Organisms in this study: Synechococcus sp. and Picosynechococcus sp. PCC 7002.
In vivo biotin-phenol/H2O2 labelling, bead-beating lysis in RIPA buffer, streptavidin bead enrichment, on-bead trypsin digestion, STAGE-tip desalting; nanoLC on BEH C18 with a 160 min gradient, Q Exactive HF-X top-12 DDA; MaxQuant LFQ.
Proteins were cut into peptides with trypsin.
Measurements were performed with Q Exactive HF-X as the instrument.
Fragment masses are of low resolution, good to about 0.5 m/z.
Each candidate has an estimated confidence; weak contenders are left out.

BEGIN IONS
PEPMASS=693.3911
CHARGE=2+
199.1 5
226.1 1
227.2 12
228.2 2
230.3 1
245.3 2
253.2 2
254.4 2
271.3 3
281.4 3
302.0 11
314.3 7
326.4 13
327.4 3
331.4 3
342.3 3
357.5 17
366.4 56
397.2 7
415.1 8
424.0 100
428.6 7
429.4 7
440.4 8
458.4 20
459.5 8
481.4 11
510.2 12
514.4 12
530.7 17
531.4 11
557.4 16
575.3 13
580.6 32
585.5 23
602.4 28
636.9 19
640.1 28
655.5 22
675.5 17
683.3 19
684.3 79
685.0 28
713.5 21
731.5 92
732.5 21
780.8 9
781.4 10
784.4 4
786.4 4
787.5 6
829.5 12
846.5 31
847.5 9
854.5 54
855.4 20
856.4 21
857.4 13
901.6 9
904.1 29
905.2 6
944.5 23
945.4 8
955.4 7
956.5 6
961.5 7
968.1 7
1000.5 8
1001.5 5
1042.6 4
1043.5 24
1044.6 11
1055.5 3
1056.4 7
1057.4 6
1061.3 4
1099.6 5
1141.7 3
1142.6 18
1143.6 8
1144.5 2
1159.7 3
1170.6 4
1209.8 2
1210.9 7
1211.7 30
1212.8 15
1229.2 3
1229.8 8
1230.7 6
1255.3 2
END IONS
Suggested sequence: ILVVDDEASIRR, probability 0.99
Molecular formula: C59H104N18O20
Calculated monoisotopic mass: 1384.7674 Da
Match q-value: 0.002
Measured neutral mass: 1384.768 Da
Order taken from the database: S9-I10
Peak labels:
199.1 → a2
227.2 → b2
326.4 → b3
331.4 → y2
366.4 → y6(2+)
424.0 → y7(2+)
481.4 → y8(2+)
514.4 → y4-NH3
531.4 → y4
580.6 → y10(2+)
602.4 → y5
636.9 → y11(2+)
655.5 → b6
684.3 → prec-H2O(2+)
713.5 → y6-H2O
731.5 → y6
732.5 → y6 M+1
784.4 → b7
846.5 → y7
847.5 → y7 M+1
944.5 → y8-NH3
945.4 → y8-NH3 M+1
961.5 → y8
1042.6 → y9-H2O
1043.5 → y9-NH3
1044.6 → y9-NH3 M+1
1055.5 → b10
1141.7 → y10-H2O
1142.6 → y10-NH3
1143.6 → y10-NH3 M+1
1159.7 → y10
1211.7 → b11
1212.8 → b11 M+1